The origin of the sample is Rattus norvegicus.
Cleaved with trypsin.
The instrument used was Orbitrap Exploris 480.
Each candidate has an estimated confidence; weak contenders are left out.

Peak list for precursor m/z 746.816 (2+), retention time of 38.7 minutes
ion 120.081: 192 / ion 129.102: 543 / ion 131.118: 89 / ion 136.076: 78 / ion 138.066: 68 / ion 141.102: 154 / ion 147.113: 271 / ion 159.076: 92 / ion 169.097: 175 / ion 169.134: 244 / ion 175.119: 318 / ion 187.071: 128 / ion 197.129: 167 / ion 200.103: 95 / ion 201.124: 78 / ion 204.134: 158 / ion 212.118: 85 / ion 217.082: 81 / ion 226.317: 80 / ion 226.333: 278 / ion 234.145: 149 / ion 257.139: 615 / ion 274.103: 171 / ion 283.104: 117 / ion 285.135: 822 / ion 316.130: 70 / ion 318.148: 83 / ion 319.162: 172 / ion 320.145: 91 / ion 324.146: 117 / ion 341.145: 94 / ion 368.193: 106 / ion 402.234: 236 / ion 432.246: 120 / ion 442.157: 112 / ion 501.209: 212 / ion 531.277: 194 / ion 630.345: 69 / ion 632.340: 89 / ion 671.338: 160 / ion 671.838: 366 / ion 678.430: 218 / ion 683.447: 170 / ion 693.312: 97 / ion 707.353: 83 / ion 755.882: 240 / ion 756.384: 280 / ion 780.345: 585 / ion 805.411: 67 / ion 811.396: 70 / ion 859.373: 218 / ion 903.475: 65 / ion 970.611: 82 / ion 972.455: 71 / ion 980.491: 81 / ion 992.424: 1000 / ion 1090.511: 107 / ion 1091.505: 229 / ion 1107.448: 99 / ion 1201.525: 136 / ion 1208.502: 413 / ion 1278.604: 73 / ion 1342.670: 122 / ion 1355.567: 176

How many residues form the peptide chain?
12 residues.

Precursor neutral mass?
1491.617 Da, from (m/z − 1.00728) × 2.

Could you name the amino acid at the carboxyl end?
The residue is arginine (R).

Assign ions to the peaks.
immonium F 120.081, y_1 175.119, a_2 257.139, b_2 285.135, b_4 501.209, y_5 693.312, y_6 780.345, y_8 992.424, y_9 1107.448, y_10 1208.502, y_11 1355.567

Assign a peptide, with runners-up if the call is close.
HFTDPDSPC(cam)FNR
Match probability: 99%
Competing matches: nothing close

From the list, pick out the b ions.
b2 and b4.

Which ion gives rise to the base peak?
At m/z 992.424: y_8, corresponding to the last 8 residues (PDSPCFNR), charge 1+.

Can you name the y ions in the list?
y1, y5, y6, y8, y9, y10 and y11.

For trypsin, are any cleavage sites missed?
No, none.